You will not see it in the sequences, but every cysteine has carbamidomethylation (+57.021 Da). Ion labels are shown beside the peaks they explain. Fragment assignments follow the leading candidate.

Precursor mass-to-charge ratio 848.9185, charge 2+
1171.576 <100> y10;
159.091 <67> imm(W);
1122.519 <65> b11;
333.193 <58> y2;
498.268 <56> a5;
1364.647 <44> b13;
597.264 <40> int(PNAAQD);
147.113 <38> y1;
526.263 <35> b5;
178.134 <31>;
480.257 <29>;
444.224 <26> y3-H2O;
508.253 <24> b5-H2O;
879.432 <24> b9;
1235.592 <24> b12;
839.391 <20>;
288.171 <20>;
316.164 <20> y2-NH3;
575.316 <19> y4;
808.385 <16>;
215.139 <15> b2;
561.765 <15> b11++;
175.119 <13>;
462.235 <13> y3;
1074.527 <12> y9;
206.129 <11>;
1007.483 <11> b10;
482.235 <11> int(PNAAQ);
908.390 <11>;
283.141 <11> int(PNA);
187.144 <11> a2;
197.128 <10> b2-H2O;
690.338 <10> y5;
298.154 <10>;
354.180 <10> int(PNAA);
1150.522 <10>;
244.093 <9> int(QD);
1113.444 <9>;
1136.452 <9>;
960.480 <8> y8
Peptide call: LTSSHPNAAQDIEWK (0.99)
Modified residues: none; Elemental formula: C74H113N21O25; Mass error: +0.5 ppm; Share of listed intensity explained: 81%; Backbone bonds with an ion: 10 of 14; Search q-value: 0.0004; Observed mass: 1695.822 Da; Residues the ladder does not order: L1-T2, S3-H5

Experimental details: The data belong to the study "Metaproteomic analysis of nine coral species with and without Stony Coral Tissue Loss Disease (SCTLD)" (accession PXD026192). Sample details: organism: Meandrina meandrites; material: coral nubbin (tissue with skeleton). Protease used: trypsin. MS instrument: Orbitrap Fusion Lumos.